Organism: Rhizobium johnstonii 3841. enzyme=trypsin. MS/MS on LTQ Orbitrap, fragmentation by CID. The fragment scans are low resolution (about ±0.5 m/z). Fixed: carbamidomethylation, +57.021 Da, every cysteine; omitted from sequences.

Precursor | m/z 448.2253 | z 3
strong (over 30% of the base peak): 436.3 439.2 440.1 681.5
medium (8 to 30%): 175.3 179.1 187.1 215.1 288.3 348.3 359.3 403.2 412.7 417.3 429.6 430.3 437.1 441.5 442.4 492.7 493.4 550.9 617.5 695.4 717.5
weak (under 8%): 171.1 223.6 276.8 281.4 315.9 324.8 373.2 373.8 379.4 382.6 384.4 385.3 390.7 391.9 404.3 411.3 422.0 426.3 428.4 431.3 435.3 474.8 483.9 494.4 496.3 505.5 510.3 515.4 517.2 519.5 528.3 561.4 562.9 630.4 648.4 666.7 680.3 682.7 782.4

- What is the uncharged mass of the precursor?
  The expression (m/z − 1.00728) × 3 evaluates to 1341.654 Da.

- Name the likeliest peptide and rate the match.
  TVHEIDSDSALR
ID confidence: 0.99

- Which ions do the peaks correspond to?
  175.3 (y1), 288.3 (y2), 324.8 (y6++), 348.3 (b6++), 359.3 (y3), 391.9 (b7++), 439.2 (y8++), 442.4 (precursor-H2O+++), 492.7 (b9++), 528.3 (b10++), 561.4 (y5), 648.4 (y6), 695.4 (b6), 782.4 (b7)

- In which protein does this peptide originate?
  Cbb3-type cytochrome c oxidase subunit (fixP2, Q1M8X3), residues 95 to 106; the same sequence is also encoded elsewhere (other genes: 1).